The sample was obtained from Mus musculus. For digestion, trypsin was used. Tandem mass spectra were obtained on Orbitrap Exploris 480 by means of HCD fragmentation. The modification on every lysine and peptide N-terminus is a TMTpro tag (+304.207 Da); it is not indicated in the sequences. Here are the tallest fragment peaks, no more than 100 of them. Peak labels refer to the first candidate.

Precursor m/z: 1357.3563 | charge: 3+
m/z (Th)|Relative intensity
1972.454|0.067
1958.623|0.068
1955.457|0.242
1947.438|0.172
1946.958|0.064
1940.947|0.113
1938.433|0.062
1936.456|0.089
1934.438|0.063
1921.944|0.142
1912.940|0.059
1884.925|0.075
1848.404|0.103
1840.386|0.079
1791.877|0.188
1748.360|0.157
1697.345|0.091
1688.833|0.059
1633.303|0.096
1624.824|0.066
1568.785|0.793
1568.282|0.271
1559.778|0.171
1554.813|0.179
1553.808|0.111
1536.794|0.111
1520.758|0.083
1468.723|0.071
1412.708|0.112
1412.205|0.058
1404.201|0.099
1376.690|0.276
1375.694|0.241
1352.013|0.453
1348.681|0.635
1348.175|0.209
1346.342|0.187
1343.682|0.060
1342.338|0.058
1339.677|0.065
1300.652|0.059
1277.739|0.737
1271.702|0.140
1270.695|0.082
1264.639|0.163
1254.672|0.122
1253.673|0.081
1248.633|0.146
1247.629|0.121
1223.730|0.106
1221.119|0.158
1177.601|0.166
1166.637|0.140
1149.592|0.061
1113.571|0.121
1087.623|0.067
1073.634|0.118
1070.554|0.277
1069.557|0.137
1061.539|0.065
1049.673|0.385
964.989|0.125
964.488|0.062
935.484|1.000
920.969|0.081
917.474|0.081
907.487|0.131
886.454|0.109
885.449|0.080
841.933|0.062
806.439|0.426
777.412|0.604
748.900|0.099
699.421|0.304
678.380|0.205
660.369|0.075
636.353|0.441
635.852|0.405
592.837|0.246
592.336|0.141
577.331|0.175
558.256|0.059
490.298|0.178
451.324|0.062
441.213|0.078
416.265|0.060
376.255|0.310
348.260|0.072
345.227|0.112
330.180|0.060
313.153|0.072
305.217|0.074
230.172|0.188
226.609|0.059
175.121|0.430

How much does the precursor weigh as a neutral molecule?
(m/z − 1.00728) × 3 = 4069.047 Da.

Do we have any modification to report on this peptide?
No.

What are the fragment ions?
175.121: y1
305.217: tag ion
313.153: internal-PSQ
345.227: y3
348.260: a1
376.255: b1
416.265: y4
441.213: internal-PSQQ
490.298: b2
577.331: b3
592.336: y12²⁺
635.852: y13²⁺
636.353: y13²⁺ 13C
660.369: b4-H2O
678.380: b4
699.421: y7
748.900: y15²⁺
777.412: y16²⁺
806.439: b5
841.933: y17²⁺
885.449: y18²⁺
907.487: a6
917.474: b6-H2O
920.969: y19²⁺
935.484: b6
964.488: y20²⁺
964.989: y20²⁺ 13C
1069.557: y22²⁺
1166.637: y12-NH3
1247.629: b9
1248.633: b9 13C
1253.673: y13-NH3
1254.672: y13-NH3 13C
1270.695: y13
1339.677: y29-NH3²⁺
1348.175: y29²⁺
1348.681: y29²⁺ 13C
1375.694: b10
1376.690: b10 13C
1412.205: y30²⁺
1412.708: y30²⁺ 13C
1536.794: y16-NH3
1553.808: y16
1554.813: y16 13C
1559.778: y33-NH3²⁺
1568.282: y33²⁺
1568.785: y33²⁺ 13C

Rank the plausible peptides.
ANSTQEPSQQPASSGASPLSASEGPESPGSSRPSVAGLR
Estimated confidence: 0.99

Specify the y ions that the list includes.
y1, y3, y4, y7, y12, y13, y15, y16, y17, y18, y19, y20, y22, y29, y30 and y33.

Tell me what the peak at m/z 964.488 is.
At m/z 964.488 the ion is y20²⁺, which denotes the last 20 residues (SASEGPESPGSSRPSVAGLR), charge 2+.